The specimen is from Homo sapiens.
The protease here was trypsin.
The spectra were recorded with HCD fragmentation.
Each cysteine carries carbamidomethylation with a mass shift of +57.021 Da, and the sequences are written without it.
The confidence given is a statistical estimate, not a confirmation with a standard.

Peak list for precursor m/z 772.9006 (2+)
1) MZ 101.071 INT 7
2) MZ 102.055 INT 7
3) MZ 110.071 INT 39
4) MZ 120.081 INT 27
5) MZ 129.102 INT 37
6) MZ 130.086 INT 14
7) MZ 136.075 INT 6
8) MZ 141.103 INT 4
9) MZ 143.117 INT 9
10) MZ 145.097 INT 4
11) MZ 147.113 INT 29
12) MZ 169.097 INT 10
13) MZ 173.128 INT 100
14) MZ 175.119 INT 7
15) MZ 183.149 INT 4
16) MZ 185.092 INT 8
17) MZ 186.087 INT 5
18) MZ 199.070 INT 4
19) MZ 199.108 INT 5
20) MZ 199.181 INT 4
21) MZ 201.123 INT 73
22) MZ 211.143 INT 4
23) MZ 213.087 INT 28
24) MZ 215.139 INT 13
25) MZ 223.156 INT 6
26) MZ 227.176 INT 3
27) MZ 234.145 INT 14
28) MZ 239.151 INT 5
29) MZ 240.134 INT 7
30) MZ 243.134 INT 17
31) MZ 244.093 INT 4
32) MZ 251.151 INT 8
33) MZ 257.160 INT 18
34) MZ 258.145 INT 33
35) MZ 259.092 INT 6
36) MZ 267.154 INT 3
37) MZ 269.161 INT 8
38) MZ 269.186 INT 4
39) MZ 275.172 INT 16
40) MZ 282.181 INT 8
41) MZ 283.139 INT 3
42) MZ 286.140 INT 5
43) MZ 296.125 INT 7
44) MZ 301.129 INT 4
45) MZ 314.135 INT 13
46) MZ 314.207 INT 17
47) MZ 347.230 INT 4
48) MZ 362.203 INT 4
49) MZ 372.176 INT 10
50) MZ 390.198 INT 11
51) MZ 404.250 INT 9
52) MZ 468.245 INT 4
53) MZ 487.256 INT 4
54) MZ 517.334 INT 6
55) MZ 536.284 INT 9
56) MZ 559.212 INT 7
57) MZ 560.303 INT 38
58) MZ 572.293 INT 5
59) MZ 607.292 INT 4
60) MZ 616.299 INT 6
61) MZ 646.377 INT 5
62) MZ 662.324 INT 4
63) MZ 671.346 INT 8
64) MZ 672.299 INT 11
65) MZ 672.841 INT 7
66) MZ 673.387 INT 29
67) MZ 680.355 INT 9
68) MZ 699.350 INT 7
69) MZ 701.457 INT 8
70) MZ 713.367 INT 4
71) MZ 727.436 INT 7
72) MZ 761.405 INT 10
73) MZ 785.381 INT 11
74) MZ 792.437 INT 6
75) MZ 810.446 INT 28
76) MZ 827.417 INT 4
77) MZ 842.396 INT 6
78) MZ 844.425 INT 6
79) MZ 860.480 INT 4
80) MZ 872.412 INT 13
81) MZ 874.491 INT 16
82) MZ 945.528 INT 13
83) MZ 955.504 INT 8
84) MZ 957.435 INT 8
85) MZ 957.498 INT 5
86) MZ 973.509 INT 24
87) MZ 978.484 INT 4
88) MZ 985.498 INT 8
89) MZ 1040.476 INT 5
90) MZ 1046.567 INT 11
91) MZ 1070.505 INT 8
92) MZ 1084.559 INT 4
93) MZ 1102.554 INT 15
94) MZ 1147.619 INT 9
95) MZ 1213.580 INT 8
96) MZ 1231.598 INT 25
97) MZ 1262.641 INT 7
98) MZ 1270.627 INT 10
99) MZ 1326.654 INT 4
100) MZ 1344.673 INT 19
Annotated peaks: 147.113: y1 +K; 275.172: y2 +Q; 390.198: y3 +D; 560.303: y5 +GL; 673.387: y6 +L; 810.446: y7 +H; 973.509: y8 +Y; 487.256: y8^2; 1102.554: y9 +Q(+0.98); 1231.598: y10 +E; 616.299: y10^2; 1344.673: y11 +L; 672.841: y11^2; 201.123: b2 +SL; 314.207: b3 +L; 572.293: b5 +EQ(+0.98); 872.412: b7 +YH; 985.498: b8 +L; 1270.627: b11 +GLD; 129.102: y1-18; 130.086: y1-17; 257.160: y2-18; 258.145: y2-17; 792.437: y7-18; 955.504: y8-18; 1213.580: y10-18; 607.292: y10-18^2; 1326.654: y11-18; 173.128: a2; 844.425: a7; 957.498: a8; 199.181: int. LL-28; 215.139: int. LE-28; 223.156: int. HL-28; 227.176: int. LL; 243.134: int. LE; 244.093: int. DQ; 251.151: int. HL; 259.092: int. EQ(+0.98); 286.140: int. GLD; 301.129: int. YH; 372.176: int. LEQ(+0.98); 559.212: int. EQ(+0.98)YH; 101.071: Q immonium; 102.055: E immonium; 110.071: H immonium; 136.075: Y immonium
Peptide: SLLEQ(+0.98)YHLGLDQK
Confidence: high, 99%
Molecular formula: C69H109N17O23
Theoretical neutral mass: 1543.7882 Da
Precursor mass error: -1.0 ppm
From protein: Beta-glucuronidase (GUSB, P08236)
Position in protein: 564-576
Residues the ladder does not order: S1-L2, G9-L10
Likely co-fragmented peptide: GGAPDTTALDELGLSK [z=2] - 186.087: b3; 234.145: y2; 283.139: b4; 347.230: y3; 404.250: y4; 517.334: y5; 646.377: y6; 761.405: y7; 874.491: y8; 945.528: y9; 1046.567: y10; 1147.619: y11; 1262.641: y12